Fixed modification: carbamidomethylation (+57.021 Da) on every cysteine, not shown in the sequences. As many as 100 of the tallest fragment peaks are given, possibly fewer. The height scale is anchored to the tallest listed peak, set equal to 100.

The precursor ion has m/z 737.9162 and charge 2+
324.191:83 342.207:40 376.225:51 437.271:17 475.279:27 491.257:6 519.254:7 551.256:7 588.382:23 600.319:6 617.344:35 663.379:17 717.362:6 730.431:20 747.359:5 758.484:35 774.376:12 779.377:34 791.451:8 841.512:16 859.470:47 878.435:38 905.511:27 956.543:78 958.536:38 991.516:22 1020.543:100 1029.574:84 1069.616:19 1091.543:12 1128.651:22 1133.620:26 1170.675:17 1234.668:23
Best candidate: [Formyl]-VITLDM[Oxidation]GLLVAGTK 0.85
Chemical formula: C65H115N15O21S
Precursor error: +4.5 ppm
Residues whose order the peaks leave open: V1-I2, G12-K14
Explained peaks:
1020.54,y(10)
324.19,b(3)-H2O
956.54,y(10)-CH4SO
376.23,y(4)
342.21,b(3)
758.48,y(8)
475.28,y(5)
905.51,y(9)
1133.62,y(11)
588.38,y(6)
1234.67,y(12)
437.27,b(4)-H2O
1170.68,b(11)
774.38,b(7)
717.36,b(6)

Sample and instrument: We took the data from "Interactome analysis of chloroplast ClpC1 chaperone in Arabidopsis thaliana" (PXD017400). The analysed material came from Arabidopsis thaliana. The sample: material: rosette leaf, StrepTactin affinity eluate. Proteins were proteolysed with trypsin. Data acquired on Q Exactive.